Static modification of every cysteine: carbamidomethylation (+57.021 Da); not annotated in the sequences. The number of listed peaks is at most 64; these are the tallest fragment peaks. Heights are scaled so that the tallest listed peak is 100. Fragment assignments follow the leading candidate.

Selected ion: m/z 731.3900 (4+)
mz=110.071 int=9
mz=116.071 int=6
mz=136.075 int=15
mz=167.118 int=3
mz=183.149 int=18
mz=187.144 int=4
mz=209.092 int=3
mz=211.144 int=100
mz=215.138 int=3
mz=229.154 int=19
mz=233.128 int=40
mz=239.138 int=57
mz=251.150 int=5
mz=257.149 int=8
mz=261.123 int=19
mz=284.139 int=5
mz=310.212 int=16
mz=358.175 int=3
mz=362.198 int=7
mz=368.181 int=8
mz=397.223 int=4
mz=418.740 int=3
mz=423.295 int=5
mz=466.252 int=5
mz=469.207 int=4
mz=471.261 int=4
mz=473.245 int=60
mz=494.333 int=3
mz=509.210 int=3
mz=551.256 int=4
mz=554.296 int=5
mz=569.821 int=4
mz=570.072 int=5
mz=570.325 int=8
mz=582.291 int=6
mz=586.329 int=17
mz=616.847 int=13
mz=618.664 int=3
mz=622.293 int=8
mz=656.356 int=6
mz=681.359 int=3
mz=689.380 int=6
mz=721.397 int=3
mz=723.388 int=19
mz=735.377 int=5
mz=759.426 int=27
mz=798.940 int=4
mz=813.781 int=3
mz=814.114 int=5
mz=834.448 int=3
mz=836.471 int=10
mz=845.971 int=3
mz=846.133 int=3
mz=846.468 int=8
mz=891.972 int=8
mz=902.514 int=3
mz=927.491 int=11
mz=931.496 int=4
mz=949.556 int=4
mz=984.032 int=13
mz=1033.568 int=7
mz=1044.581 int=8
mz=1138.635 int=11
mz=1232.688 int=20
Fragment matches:
mz,ion
473.245,y5
586.329,y6
723.388,y7
362.198,y7++
836.471,y8
418.740,y8++
949.556,y9
1232.688,y11
616.847,y11++
798.940,y14++
891.972,y16++
927.491,y17++
618.664,y17+++
984.032,y18++
656.356,y18+++
1033.568,y19++
689.380,y19+++
1138.635,y21++
759.426,y21+++
813.781,y22+++
846.133,y23+++
310.212,int. PLV
358.175,int. PYP
397.223,int. IPW
423.295,int. PLVI
471.261,int. PYPL
494.333,int. PLVIA
570.325,int. PYPLV
110.071,Imm-H
136.075,Imm-Y
814.114,y22+++ isotope
Candidates:
* [Carbamyl]-TLEPYPLVIAGEHNIPWLLHLPGSGR: 90%
Modified residues: carbamylation on the N-terminus; Formula: C136H208N36O36; Mass error: -8.3 ppm; Protein: Gamma-glutamylaminecyclotransferase (GGACT, Q9BVM4); Taxon: Homo sapiens; Order taken from the database: T1-E3, P6-L7, G11-E12, H13-I15, P16-W17, P22-R26

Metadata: organism=Homo sapiens. Digest: trypsin. Ion dissociation was performed by HCD.